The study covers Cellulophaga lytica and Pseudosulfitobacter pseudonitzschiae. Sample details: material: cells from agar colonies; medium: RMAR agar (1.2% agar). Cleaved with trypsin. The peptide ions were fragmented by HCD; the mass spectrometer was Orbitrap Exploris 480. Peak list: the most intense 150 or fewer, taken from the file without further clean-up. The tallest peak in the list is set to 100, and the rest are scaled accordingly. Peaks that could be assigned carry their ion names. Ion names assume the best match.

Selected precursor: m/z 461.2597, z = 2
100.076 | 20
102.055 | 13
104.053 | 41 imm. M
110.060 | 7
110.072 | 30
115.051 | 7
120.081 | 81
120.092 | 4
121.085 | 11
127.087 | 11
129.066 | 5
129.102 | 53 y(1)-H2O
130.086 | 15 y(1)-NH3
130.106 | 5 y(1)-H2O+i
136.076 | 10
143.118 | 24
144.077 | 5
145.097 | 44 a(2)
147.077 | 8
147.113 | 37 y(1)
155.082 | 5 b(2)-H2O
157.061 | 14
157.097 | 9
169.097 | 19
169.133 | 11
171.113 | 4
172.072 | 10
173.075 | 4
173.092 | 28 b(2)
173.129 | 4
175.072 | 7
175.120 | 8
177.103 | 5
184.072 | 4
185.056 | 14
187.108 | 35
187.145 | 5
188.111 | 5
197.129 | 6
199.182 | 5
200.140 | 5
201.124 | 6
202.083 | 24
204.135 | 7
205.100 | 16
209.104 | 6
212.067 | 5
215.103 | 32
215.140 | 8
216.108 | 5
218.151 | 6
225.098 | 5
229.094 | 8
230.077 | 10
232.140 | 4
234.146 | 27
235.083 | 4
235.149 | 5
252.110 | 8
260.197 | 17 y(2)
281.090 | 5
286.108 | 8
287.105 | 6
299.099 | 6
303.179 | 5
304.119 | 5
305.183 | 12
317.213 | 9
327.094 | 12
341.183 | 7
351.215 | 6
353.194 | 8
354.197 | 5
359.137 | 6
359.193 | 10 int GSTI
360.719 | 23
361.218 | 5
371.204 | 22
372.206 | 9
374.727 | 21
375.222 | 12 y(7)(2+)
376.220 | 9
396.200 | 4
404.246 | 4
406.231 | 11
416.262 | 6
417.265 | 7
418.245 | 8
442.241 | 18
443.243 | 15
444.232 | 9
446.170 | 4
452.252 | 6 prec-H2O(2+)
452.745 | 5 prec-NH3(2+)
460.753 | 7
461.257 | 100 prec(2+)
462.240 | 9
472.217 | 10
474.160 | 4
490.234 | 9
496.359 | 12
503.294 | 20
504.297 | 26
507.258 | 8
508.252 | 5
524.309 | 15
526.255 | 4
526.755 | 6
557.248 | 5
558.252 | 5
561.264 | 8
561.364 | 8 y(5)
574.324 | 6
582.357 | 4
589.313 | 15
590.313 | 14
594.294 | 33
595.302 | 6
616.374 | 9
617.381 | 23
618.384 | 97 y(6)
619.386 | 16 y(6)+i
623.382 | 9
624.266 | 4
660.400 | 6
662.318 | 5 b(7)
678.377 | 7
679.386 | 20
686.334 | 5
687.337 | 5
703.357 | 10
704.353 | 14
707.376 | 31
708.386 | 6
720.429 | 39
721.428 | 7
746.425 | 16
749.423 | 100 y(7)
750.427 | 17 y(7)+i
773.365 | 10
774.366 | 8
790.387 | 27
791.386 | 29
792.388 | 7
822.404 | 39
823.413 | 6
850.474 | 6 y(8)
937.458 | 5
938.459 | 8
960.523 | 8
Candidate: ATMGSTIIK - 0.99
Mods: none
Elemental formula: C39H72N10O13S
Calculated monoisotopic mass: 920.5001 Da
Precursor error: +5.1 ppm
Share of listed intensity explained: 30%
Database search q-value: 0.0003
Species: Cellulophaga lytica
Neutral mass: 920.505 Da